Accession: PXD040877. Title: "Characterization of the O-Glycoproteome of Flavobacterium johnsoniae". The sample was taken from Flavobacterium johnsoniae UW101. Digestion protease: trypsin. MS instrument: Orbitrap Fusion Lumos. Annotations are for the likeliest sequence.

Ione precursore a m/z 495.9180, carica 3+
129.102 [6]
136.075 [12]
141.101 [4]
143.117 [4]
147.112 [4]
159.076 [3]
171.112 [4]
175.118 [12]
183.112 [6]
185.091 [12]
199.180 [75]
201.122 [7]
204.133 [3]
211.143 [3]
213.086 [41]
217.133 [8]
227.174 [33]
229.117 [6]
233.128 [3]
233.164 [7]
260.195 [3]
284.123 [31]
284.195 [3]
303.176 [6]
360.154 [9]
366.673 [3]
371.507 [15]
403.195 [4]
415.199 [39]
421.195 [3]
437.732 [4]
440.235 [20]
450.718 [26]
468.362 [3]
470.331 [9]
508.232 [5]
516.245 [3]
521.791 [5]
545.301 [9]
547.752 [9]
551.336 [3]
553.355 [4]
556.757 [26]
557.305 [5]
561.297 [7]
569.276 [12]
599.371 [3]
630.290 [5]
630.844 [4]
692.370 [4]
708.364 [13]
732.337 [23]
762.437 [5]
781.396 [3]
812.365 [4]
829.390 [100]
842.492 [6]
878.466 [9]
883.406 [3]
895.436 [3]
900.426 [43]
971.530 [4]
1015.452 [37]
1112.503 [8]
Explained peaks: 175.12 -> y1; 303.18 -> y2; 440.24 -> y3; 569.28 -> y4; 732.34 -> y5; 366.67 -> y5²⁺; 829.39 -> y6; 415.20 -> y6²⁺; 900.43 -> y7; 450.72 -> y7²⁺; 1015.45 -> y8; 508.23 -> y8²⁺; 1112.50 -> y9; 556.76 -> y9²⁺; 371.51 -> y9³⁺; 630.29 -> y10²⁺; 227.17 -> b2; 812.37 -> y6-NH3; 883.41 -> y7-NH3; 547.75 -> y9-H2O²⁺; 199.18 -> a2; 185.09 -> internal PD-CO; 213.09 -> internal PD; 284.12 -> internal PDA; 360.15 -> internal FPD; 136.08 -> Y immonium
Peptide call: LLFPDAPYEHQR
Confidence in the match: confident, 99%
Molecular formula: C69H100N18O19; Monoisotopic mass: 1484.7412 Da; Taxon: Flavobacterium johnsoniae; Termini: one end was not made by the enzyme